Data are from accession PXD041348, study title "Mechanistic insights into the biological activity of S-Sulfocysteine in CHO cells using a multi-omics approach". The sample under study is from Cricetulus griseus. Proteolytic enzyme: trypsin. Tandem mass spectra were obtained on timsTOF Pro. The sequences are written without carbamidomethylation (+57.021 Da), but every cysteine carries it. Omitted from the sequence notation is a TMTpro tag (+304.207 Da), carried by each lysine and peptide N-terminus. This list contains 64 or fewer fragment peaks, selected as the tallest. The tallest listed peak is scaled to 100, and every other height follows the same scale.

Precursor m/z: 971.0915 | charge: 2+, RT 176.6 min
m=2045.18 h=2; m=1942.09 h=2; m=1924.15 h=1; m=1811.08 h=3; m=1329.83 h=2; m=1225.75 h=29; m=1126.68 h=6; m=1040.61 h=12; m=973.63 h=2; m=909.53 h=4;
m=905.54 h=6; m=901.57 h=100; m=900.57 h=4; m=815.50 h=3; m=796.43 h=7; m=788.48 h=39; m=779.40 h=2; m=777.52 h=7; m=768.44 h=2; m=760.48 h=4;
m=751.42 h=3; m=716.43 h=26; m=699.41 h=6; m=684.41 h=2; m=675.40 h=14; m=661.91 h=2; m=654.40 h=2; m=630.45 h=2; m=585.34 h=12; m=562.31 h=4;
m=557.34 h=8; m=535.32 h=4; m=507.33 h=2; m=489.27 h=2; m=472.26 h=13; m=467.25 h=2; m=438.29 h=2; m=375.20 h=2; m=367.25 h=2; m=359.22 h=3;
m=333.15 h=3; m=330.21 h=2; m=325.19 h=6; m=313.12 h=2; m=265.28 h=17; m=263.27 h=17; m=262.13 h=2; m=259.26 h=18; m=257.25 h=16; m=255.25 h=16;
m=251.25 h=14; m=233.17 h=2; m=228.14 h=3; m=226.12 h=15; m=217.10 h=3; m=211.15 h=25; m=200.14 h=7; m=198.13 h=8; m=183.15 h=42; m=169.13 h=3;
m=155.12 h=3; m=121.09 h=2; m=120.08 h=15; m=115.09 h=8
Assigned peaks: imm(F) at 120.08, int. IP-CO at 183.15, int. IP at 211.15, int. PQ at 226.12, int. PQV at 325.19, int. LFN at 375.20, int. PLFN at 472.26, y4-NH3 at 489.27, int. PQVPL at 535.32, b2 at 562.31, int. PLFNI at 585.34, b3 at 675.40, y6-NH3 at 699.41, y6 at 716.43, a4 at 760.48, b4 at 788.48, y7 at 815.50, b5 at 901.57, y9 at 1040.61, b7 at 1126.68, b8 at 1225.75
First choice: EQLIIPQVPLFNIL
Confidence: 90%
Mods: only the fixed ones; Elemental formula: C87[13C]7H154N18[15N]2O23; Theoretical neutral mass: 1940.1671 Da; Matched intensity: 64%; Cleavages seen: 6 of 13; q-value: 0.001; Species: Cricetulus griseus; Specificity: one end was not made by the enzyme; Order not shown by the fragments: E1-Q2, P6-Q7, P9-L14